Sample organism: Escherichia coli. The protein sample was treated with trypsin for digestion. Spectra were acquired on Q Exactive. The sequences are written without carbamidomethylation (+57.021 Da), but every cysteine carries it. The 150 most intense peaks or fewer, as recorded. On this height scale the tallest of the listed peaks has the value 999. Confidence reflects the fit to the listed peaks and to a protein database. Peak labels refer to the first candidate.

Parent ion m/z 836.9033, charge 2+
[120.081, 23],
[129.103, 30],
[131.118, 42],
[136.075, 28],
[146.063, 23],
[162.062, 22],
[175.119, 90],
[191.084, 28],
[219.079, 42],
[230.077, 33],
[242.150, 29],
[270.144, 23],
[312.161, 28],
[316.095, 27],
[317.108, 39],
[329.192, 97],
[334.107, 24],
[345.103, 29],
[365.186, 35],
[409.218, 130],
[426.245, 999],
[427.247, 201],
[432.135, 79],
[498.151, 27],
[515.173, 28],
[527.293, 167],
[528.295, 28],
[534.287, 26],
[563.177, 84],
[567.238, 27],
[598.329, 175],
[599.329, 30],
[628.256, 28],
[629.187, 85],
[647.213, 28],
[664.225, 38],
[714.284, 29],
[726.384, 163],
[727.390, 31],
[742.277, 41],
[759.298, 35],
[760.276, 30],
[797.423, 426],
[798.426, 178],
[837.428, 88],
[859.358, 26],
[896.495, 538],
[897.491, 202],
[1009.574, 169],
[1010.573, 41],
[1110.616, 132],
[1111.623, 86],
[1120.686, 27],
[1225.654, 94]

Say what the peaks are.
| m/z | ion |
|---|---|
| 175.119 | y1 +R |
| 329.192 | y3 +PG |
| 426.245 | y4 +P |
| 527.293 | y5 +T |
| 598.329 | y6 +A |
| 726.384 | y7 +Q |
| 797.423 | y8 +A |
| 896.495 | y9 +V |
| 1009.574 | y10 +I |
| 1110.616 | y11 +T |
| 1225.654 | y12 +D |
| 219.079 | b2 +MS |
| 334.107 | b3 +D |
| 563.177 | b5 +ND |
| 664.225 | b6 +T |
| 312.161 | y3-NH3 |
| 409.218 | y4-NH3 |
| 316.095 | b3-H2O |
| 759.298 | b7-H2O |
| 760.276 | b7-NH3 |
| 859.358 | b8-NH3 |
| 191.084 | a2 |
| 230.077 | DN internal |
| 270.144 | ATP internal |
| 317.108 | SDN internal |
| 345.103 | DND internal |
| 432.135 | SDND internal |
| 427.247 | y4 M+1 |
| 528.295 | y5 M+1 |
| 599.329 | y6 M+1 |
| 727.390 | y7 M+1 |
| 798.426 | y8 M+1 |
| 897.491 | y9 M+1 |
| 1010.573 | y10 M+1 |
| 1111.623 | y11 M+1 |

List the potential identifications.
  MSDNDTIVAQATPPGR - 0.99

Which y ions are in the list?
y1, y3, y4, y5, y6, y7, y8, y9, y10, y11 and y12.

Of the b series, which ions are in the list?
b2, b3, b5 and b6.

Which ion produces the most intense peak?
m/z 426.245: y4, the last 4 residues (PPGR), charge 1+.